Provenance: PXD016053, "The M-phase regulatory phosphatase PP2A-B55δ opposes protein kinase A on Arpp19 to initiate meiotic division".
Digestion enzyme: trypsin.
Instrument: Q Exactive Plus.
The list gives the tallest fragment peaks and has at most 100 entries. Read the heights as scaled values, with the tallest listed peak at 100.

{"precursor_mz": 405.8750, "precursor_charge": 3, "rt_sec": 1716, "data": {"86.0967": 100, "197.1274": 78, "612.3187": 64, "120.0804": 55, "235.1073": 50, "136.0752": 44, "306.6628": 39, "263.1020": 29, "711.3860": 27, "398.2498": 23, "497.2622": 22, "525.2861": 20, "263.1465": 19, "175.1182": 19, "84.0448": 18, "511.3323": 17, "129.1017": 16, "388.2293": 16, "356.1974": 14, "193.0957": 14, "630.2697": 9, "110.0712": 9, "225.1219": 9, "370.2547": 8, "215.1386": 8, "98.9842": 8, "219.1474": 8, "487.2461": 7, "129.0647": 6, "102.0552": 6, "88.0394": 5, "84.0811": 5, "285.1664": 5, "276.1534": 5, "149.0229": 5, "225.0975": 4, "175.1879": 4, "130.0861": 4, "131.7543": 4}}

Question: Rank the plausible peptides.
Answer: ELDFVSHNVR
Assignment confidence: near certain, 99%

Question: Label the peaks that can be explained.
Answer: 86.0967 imm L/I, 612.3187 y5, 120.0804 imm F, 235.1073 internal DF-CO, 306.6628 y5++, 263.1020 internal DF, 711.3860 y6, 525.2861 y4, 263.1465 y4++, 175.1182 y1, 84.0448 imm E-H2O, 388.2293 y3, 356.1974 y6++, 110.0712 imm H, 225.1219 b2-H2O, 215.1386 a2, 487.2461 y8++, 102.0552 a1, 88.0394 imm D, 225.0975 internal SH

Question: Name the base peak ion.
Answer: It is imm L/I at m/z 86.0967: the immonium ion of leucine or isoleucine.